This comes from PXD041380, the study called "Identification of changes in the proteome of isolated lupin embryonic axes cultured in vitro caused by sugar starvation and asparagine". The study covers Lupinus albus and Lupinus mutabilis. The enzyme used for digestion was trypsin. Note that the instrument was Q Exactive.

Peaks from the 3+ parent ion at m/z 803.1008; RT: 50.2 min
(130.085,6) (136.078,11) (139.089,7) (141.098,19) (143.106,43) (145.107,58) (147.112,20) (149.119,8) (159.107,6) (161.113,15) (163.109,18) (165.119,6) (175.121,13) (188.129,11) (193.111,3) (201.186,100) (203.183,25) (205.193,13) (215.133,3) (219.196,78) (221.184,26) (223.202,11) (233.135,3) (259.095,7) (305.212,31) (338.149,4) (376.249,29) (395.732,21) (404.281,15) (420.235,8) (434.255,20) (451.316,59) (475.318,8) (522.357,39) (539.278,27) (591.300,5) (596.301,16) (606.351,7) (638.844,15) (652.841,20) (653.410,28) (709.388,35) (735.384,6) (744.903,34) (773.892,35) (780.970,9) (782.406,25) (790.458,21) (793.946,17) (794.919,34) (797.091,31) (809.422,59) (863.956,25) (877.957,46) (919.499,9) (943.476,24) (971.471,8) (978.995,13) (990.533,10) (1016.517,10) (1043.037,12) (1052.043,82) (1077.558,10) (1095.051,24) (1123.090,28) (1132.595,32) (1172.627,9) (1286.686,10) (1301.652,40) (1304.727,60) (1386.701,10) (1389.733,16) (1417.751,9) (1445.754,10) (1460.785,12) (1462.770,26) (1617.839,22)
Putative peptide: [iTRAQ8plex]-AVSERDDNLLAEHMAK[iTRAQ8plex] [99%]
Chemical formula: C88[13C]14H171N29[15N]2O33S; Mass error: +0.8 ppm; Intensity explained: 35%; Backbone bonds with an ion: 12 of 15; Residues whose order the peaks leave open: S3-D6
Labelled peaks:
tag ion: 305.212
int AEH: 338.149
b1: 376.249
y4 2+: 395.732
y1: 451.316
b2: 475.318
y2: 522.357
b7 2+: 539.278
b8 2+: 596.301
b9 2+: 652.841
b10 2+: 709.388
b11 2+: 744.903
y4: 790.458
parent-H2O 3+: 797.091
b12 2+: 809.422
b13 2+: 877.957
y5: 919.499
b14 2+: 943.476
b15 2+: 978.995
y6: 990.533
y15 2+: 1016.517
b7: 1077.558
b9-H2O: 1286.686
b10: 1417.751
y10: 1445.754
b12: 1617.839